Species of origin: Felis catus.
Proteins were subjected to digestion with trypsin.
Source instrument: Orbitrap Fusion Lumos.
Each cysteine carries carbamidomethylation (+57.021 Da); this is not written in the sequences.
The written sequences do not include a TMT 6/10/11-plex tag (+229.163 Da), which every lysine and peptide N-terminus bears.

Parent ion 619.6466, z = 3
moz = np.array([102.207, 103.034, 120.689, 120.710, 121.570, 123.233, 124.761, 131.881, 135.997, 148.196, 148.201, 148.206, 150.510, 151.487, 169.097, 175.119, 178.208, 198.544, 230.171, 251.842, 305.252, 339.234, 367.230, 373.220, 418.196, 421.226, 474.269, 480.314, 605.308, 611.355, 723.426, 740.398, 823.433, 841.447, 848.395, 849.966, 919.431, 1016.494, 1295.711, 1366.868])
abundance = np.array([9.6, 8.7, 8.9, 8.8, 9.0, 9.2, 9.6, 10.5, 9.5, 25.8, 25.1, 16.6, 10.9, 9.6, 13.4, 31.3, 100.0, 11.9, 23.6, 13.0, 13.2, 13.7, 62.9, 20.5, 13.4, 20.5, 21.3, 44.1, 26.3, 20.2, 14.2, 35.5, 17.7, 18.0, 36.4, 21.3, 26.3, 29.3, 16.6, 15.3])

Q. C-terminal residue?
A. R, that is, arginine.

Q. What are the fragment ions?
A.
* 175.119 = y1
* 373.220 = y3
* 474.269 = y4
* 605.308 = y5
* 848.395 = y7
* 919.431 = y8
* 1016.494 = y9
* 367.230 = b1
* 480.314 = b2
* 611.355 = b3
* 740.398 = b4
* 841.447 = b5
* 421.226 = b5 2+
* 823.433 = b5-H2O
* 339.234 = a1
* 169.097 = int(PA)
* 230.171 = intact tag

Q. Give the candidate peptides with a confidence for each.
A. HLMETPANEMTPTR
Estimated confidence: 0.99

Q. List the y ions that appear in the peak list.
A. y1, y3, y4, y5, y7, y8 and y9.

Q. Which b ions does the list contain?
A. b1, b2, b3, b4 and b5.

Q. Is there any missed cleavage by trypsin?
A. None present.

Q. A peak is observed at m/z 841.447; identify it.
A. The peak at m/z 841.447 belongs to b5, i.e. the first 5 residues (HLMET), charge 1+.